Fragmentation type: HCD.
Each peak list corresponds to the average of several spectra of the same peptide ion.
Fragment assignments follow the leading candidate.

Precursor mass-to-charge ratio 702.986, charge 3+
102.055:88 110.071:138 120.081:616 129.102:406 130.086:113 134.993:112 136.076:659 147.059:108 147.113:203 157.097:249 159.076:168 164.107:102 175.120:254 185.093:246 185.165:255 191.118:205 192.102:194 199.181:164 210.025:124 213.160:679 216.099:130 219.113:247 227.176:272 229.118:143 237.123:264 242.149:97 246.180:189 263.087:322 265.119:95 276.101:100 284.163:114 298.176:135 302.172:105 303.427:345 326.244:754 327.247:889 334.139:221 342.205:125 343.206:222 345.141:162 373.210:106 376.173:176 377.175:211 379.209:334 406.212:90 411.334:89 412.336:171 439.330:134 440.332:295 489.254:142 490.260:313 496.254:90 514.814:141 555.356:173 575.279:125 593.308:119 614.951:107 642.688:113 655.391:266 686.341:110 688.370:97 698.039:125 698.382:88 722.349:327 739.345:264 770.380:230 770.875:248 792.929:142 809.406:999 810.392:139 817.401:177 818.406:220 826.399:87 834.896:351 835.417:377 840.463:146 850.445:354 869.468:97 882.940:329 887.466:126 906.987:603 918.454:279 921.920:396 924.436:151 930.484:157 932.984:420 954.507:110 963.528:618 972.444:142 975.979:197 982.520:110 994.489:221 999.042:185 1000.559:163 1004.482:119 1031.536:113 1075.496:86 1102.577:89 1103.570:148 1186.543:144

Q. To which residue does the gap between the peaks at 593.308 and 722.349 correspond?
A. A difference of 129.041 is observed; it matches glutamate (E), residue mass 129.043.

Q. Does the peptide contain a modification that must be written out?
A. Yes. The peptide carries the following: carbamylation on M3.

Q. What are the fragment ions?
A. 102.055 E immonium, 120.081 F immonium, 136.076 Y immonium, 175.120 y1, 237.123 a2, 265.119 b2, 342.205 internal IEV, 379.209 y3, 593.308 y5, 614.951 y15 3+, 722.349 y6, 770.380 y13 2+, 770.875 y13 2+ iso1, 818.406 y7-NH3, 834.896 y14 2+, 921.920 y15 2+, 963.528 y8, 972.444 y16 2+

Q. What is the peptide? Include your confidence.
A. YTM(+43.01)EGDQFEKIEVDFGR (confident)